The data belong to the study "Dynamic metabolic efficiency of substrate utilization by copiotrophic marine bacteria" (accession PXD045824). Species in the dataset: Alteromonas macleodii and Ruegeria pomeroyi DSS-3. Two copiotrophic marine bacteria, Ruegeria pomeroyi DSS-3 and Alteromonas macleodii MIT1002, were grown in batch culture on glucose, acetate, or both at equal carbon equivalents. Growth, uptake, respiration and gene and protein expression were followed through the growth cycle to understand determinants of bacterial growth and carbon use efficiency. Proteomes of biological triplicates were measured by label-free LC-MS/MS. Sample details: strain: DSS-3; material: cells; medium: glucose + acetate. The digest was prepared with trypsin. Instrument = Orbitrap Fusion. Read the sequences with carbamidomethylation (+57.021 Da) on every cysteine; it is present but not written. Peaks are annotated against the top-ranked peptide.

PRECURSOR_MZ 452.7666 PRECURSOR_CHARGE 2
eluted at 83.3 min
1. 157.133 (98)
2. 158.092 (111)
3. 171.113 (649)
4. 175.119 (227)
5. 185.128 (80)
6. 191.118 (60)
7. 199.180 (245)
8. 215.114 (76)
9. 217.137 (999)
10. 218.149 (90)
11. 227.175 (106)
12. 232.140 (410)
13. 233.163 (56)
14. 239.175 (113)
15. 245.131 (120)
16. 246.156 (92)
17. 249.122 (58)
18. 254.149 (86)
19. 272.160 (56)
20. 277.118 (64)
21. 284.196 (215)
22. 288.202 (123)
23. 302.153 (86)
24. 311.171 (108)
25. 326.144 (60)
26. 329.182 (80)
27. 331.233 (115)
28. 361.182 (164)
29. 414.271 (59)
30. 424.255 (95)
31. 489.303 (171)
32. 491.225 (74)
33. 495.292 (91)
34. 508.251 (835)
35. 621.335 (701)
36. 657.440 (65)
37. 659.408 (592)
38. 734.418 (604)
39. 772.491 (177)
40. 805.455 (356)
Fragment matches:
175.119	y1 +R
232.140	y2 +G
361.182	y3 +E
508.251	y4 +F
621.335	y5 +L
311.171	y5 2+
734.418	y6 +L
805.455	y7 +A
171.113	b2 +VA
284.196	b3 +L
158.092	y1-NH3
215.114	y2-NH3
491.225	y4-NH3
157.133	int. AL-CO
185.128	int. AL
199.180	int. LL-CO
227.175	int. LL
249.122	int. FE-CO
277.118	int. FE
Likeliest peptide: VALLFEGR (leaning, 65%) or VAILFEGR (doubtful, 35%)
The sequence fits with Ile and with Leu.
Further peaks fit a co-eluting peptide: MLGLGTLAK/2 at m/z 452.27, with y2 218.149, b2 245.131, b3 302.153, y3 331.233, y5 489.303, y7 659.408, y8 772.491